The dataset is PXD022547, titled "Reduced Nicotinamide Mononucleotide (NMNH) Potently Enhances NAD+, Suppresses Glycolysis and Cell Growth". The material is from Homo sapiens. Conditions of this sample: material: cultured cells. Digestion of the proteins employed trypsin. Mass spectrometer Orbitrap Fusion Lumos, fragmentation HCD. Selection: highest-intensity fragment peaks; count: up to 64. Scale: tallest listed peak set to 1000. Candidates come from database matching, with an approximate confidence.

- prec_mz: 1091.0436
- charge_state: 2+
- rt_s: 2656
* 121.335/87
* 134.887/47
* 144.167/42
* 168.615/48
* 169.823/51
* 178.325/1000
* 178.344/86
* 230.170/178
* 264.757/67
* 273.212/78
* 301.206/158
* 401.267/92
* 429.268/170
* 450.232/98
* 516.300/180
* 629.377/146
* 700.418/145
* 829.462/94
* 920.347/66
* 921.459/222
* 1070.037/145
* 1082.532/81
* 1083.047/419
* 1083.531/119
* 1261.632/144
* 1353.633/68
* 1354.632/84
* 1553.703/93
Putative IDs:
* [TMT6plex]-AQSLAEQTSDTAGLESSTR - probable, 90%
Mods: a TMT 6/10/11-plex tag on the N-terminus | Elemental formula: C85[13C]4H150N25[15N]O37 | Calculated mass: 2180.0760 Da | Intensity explained: 39% | From protein: Transcriptional repressor NF-X1 (NFX1, Q12986) | Position in protein: 121-139 | Species: Homo sapiens | Stretches of unproven order: Q7-D10, T11-E15, S16-R19
Ions assigned:
tag ion: 230.170
a1: 273.212
b1: 301.206
a2: 401.267
b2: 429.268
y4: 450.232
b3: 516.300
b4: 629.377
b5: 700.418
b6: 829.462
y9: 921.459
p-NH3++: 1082.532